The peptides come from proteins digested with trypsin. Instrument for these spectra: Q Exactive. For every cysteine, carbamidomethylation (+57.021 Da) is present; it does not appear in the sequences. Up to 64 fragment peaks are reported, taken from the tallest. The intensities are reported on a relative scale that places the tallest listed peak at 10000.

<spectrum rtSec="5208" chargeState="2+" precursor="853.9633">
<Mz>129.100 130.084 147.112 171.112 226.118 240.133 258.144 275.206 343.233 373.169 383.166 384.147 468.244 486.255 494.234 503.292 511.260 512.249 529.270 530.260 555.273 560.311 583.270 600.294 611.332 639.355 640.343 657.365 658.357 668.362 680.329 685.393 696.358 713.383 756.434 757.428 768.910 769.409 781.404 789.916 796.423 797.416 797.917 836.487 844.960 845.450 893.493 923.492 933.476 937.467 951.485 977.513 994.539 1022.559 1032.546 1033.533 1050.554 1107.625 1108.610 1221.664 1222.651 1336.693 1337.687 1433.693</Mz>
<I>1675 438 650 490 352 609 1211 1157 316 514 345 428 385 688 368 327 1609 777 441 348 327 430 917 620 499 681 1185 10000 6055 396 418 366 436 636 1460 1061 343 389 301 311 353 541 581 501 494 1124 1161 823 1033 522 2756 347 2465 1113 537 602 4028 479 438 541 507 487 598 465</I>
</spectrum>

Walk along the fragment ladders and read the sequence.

Given a precursor m/z of 853.9633 and a charge of 2+, the neutral mass equals 1705.912 Da.

y ions: C-terminus first, starting mass water plus a proton (19.018):
y1 147.112: +128.094 = K
y2 275.206: +128.094 = K
y(n) 503.292: +228.086 = a gap consistent with M + P, or N + N
y(n) 560.311: +57.019 = G
y(n) 657.365: +97.054 = P
y(n) 756.434: +99.069 = V
y(n) 893.493: +137.059 = H
y(n) 994.539: +101.046 = T
y(n) 1107.625: +113.086 = L/I
y(n) 1221.664: +114.039 = N
y(n) 1336.693: +115.029 = D
From: last y ion; to: whole peptide (MH+); difference: 370.23 = an unread stretch

Stepping through the b ions from the N-terminus, beginning from a proton (1.007):
b2 171.112: +170.105 = a gap consistent with A + V, or G + L/I
b3 258.144: +87.032 = S
b5 486.255: +228.111 = a gap consistent with D + L/I, or E + V, or M + P
b6 600.294: +114.039 = N
b7 713.383: +113.089 = L/I
b9 951.485: +238.102 = a gap consistent with H + T
b10 1050.554: +99.069 = V

From b 258.144, y 1336.693 and the neutral mass: 113.09 = L/I

Sequence with mass gaps: {170.105}SLDNLTHVPG{228.086}KK. L is written for L/I.

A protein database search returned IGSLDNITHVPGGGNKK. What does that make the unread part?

170.105: IG, 170.106 by calculation
228.086: GGN, 228.086 by calculation
The whole peptide comes to 1705.911 Da, against 1705.912 measured.

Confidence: 99%
Assigned peaks: y(7) 657.365; b(10) 1050.554; b(9) 951.485; y(10) 994.539; y(1)-H2O 129.100; internal-PGGGNK 511.260; y(8) 756.434; b(3) 258.144; y(7)-NH3 640.343; y(9) 893.493; y(2) 275.206; parent-NH3++ 845.450; a(10) 1022.559; b(9)-H2O 933.476; b(6)-NH3 583.270; a(9) 923.492; b(5) 486.255; y(1) 147.112; b(7) 713.383; b(6) 600.294; b(3)-H2O 240.133; b(10)-NH3 1033.533; y(13) isotope 1337.687; y(16)++ isotope 797.917; y(16)++ 797.416; y(12) 1221.664; b(10)-H2O 1032.546; internal-GSLD 373.169; y(12)++ 611.332; parent-H2O++ 844.960; b(2) 171.112; y(13) 1336.693; y(11) 1107.625; y(1)-NH3 130.084; b(7)-NH3 696.358; y(6) 560.311; y(15)++ isotope 769.409; b(5)-H2O 468.244; b(8)-H2O 796.423; y(10)-NH3 977.513; internal-PGGGN 383.166; y(15)++ 768.910; y(5) 503.292